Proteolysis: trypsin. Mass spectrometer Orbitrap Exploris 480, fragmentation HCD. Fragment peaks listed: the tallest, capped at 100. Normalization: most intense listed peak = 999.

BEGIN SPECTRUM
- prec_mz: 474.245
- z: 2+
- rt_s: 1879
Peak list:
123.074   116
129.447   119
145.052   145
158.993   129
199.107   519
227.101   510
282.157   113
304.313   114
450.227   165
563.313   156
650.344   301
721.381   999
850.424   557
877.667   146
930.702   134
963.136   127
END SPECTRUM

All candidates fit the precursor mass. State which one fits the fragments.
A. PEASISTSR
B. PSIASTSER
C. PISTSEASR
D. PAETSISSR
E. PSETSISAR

PEASISTSR, option A. Matches (b and y ions) = 7 for A, 1 for B, 1 for C, 2 for D and 1 for E.

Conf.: high
Fragment ions:
721.381 → y7
850.424 → y8
199.107 → a2
227.101 → b2
650.344 → y6
450.227 → y4
563.313 → y5
282.157 → y5^2